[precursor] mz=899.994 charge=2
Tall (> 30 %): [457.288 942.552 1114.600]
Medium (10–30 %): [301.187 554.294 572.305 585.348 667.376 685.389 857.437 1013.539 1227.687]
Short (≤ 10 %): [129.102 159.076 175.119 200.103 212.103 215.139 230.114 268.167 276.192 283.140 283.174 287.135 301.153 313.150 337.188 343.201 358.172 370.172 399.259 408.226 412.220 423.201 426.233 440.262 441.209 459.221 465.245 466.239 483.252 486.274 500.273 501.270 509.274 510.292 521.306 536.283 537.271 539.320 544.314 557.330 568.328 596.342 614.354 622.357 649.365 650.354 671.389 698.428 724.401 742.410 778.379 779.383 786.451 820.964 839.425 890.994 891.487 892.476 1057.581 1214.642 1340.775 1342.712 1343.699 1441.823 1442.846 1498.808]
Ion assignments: 175.12 is y1 +R; 457.29 is y4 +PGK; 585.35 is y5 +Q; 698.43 is y6 +L; 942.55 is y8 +PF; 1057.58 is y9 +D; 1114.60 is y10 +G; 1227.69 is y11 +L; 1340.78 is y12 +L; 1441.82 is y13 +T; 820.96 is y15(2+) +AQ; 159.08 is b2 +AS; 230.11 is b3 +A; 358.17 is b4 +Q; 459.22 is b5 +T; 572.31 is b6 +L; 685.39 is b7 +L; 742.41 is b8 +G; 857.44 is b9 +D; 1214.64 is b12 +PFL; 1342.71 is b13 +Q; 440.26 is y4-NH3; 212.10 is b3-H2O; 441.21 is b5-H2O; 554.29 is b6-H2O; 667.38 is b7-H2O; 724.40 is b8-H2O; 839.43 is b9-H2O; 890.99 is p-H2O(2+); 891.49 is p-NH3(2+); 200.10 is internal-AQ; 215.14 is internal-TL; 283.14 is internal-QPG; 283.17 is internal-PGK; 287.14 is internal-SAQ; 301.15 is internal-AQT; 343.20 is internal-QTL; 486.27 is internal-PFLQ
Best hit: ASAQTLLGDPFLQPGKR
Match confidence: secure
Monoisotopic mass: 1797.9737 Da
Source protein: Mitogen-activated protein kinase kinase kinase 6 (MAP3K6, O95382)
Location: 895-911
Neutral mass: 1797.973 Da
Order not shown by the fragments: A1-S2, P10-F11, P14-K16

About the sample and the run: The sample analysed here came from Homo sapiens. Peptides were produced with trypsin as the protease. Tandem mass spectra were obtained by HCD.